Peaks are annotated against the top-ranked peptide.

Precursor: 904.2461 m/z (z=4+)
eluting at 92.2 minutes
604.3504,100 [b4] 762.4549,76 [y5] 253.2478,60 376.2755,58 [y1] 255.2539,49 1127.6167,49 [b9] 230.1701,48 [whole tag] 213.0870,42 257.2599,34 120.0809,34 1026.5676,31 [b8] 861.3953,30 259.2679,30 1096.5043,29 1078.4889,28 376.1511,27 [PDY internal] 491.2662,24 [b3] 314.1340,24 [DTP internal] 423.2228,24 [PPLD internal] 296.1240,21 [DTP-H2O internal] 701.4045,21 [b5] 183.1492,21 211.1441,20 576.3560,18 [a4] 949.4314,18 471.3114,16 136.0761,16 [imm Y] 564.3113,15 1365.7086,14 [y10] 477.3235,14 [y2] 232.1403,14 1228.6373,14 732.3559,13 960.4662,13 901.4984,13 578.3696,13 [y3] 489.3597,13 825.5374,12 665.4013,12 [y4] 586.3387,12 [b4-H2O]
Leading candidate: (tmt)-SSSLPPLDTPLSSVVLPDTLPDYVEPSTTK(tmt)
Confidence: probable
Mods: a TMT 6/10/11-plex tag on the N-terminus and a TMT 6/10/11-plex tag on K30; Theoretical neutral mass: 3612.9432 Da; Precursor error: +3.4 ppm; Explained intensity: 54%; Bonds covered: 11 of 29; From protein: Complex III subunit II (KIW84_045995, A0A9D4XLW6); Precursor neutral mass: 3612.955 Da; Residues the ladder does not order: S1-S3, P6-D8, P10-L20, P21-E25

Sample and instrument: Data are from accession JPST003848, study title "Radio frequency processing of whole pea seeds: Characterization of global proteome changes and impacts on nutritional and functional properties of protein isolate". The biological material was derived from Lathyrus oleraceus subsp. oleraceus. Yellow pea seeds were treated with radio frequency processing and the protein isolate was analysed by TMT-labelled global proteomics. Runs are fractions of two TMT plexes; the mixed conditions are labelled within each run. Conditions of this sample: material: seed protein isolate. Peptides were produced with trypsin as the protease. Instrument: Q Exactive.